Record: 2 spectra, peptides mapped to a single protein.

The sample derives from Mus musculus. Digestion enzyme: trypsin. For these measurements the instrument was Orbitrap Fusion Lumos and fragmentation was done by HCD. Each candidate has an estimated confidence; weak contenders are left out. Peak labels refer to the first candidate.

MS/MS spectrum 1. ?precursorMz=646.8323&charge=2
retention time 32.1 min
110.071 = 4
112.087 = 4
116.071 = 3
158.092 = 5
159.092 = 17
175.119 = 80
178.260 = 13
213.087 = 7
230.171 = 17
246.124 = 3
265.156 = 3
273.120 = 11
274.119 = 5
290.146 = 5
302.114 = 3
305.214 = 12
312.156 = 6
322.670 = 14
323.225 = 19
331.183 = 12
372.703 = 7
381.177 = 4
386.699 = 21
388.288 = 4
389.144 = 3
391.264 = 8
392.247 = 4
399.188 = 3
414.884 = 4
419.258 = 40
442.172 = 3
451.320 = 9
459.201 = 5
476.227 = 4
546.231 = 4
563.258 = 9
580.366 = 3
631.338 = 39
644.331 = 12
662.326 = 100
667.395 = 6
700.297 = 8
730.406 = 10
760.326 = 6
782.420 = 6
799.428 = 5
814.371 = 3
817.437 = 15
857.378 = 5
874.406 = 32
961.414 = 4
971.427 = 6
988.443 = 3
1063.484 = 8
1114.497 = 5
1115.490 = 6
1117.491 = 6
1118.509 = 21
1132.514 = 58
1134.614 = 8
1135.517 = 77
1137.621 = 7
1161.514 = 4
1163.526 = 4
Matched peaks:
* 175.119 = y1 +R
* 290.146 = y2 +D
* 476.227 = y3 +W
* 563.258 = y4 +S
* 662.326 = y5 +V
* 874.406 = y7 +PD
* 419.258 = b1 +(tmtpro)-N
* 631.338 = b3 +PD
* 730.406 = b4 +V
* 817.437 = b5 +S
* 158.092 = y1-NH3
* 273.120 = y2-NH3
* 459.201 = y3-NH3
* 546.231 = y4-NH3
* 760.326 = y6-NH3
* 857.378 = y7-NH3
* 799.428 = b5-H2O
* 391.264 = a1
* 213.087 = internal-PD
* 246.124 = internal-SW-CO
* 274.119 = internal-SW
* 302.114 = internal-WD
* 312.156 = internal-PDV
* 389.144 = internal-SWD
* 399.188 = internal-PDVS
* 700.297 = internal-PDVSWD
* 112.087 = immonium R-NH3
* 159.092 = immonium W
* 305.214 = tag ion
Sequence: (tmtpro)-NPDVSWDR
Estimated confidence: almost certain, 99%

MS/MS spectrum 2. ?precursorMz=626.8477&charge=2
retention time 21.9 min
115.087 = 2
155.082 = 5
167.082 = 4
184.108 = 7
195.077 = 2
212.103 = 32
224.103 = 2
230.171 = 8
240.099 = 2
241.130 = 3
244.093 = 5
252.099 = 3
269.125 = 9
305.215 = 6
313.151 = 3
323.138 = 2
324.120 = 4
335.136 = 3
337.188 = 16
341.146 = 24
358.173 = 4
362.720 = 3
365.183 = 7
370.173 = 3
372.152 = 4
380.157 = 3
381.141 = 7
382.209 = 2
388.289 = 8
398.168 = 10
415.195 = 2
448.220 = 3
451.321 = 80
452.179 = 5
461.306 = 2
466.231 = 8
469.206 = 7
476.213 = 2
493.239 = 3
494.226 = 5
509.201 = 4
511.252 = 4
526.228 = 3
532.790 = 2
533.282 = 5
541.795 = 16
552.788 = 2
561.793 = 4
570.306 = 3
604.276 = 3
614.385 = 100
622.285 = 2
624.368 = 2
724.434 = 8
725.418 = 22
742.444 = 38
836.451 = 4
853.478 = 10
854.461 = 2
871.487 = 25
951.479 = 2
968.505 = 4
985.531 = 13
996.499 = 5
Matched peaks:
* 451.321 = y1 +K(tmtpro)
* 614.385 = y2 +Y
* 742.444 = y3 +Q
* 871.487 = y4 +E
* 985.531 = y5 +N
* 541.795 = y6++ +P
* 570.306 = y7++ +G
* 382.209 = b4
* 511.252 = b5 +E
* 724.434 = y3-H2O
* 725.418 = y3-NH3
* 853.478 = y4-H2O
* 854.461 = y4-NH3
* 968.505 = y5-NH3
* 532.790 = y6-H2O++
* 533.282 = y6-NH3++
* 561.793 = y7-NH3++
* 365.183 = b4-NH3
* 493.239 = b5-H2O
* 494.226 = b5-NH3
* 622.285 = b6-NH3
* 155.082 = internal-GP
* 184.108 = internal-PN-CO
* 212.103 = internal-PN
* 244.093 = internal-NE
* 269.125 = internal-GPN
* 323.138 = internal-PNE-H2O
* 341.146 = internal-PNE
* 372.152 = internal-NEQ
* 398.168 = internal-GPNE
* 469.206 = internal-PNEQ
* 305.215 = tag ion
Sequence: LGPNEQYK(tmtpro)
Estimated confidence: almost certain, 99%

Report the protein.
Cytochrome c oxidase subunit NDUFA4 (Ndufa4, Q62425).

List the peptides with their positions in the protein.
NPDVSWDR (40-47), LGPNEQYK (57-64).

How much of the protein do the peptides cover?
Of 82 residues, they cover 16 (20%).